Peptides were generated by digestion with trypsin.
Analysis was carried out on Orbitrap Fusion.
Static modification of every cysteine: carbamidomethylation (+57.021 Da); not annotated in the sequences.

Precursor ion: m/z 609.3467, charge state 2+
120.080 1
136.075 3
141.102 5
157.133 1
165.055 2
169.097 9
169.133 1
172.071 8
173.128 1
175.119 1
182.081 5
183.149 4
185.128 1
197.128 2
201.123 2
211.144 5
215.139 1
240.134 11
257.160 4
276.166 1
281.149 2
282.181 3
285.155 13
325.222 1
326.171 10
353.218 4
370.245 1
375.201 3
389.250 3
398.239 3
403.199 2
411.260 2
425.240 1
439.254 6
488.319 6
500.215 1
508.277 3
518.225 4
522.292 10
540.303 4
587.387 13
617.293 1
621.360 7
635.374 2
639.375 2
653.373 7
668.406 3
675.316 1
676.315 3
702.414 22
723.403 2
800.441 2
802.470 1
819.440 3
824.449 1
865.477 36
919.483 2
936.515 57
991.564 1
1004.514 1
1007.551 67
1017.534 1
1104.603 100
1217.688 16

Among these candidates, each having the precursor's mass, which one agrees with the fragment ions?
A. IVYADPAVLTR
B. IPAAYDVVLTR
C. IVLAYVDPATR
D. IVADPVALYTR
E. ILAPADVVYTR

B, peptide IPAAYDVVLTR. Compare the matched b and y ions: 5 for A, 13 for B, 3 for C, 3 for D and 3 for E.

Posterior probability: 99%
Fragment ions:
mz,ion
1104.603,y10
1007.551,y9
936.515,y8
865.477,y7
702.414,y6
1217.688,p
587.387,y5
240.134,int(PAA)
169.097,int(PA)
488.319,y4
141.102,int(PA-CO)
211.144,b2
518.225,int(PAAYD)
183.149,a2
353.218,b4
136.075,imm. Y
282.181,b3
389.250,y3
919.483,y8-NH3
403.199,int(PAAY)
197.128,int(LT-H2O)
325.222,a4
175.119,y1
215.139,int(LT)
617.293,int(PAAYDV)
276.166,y2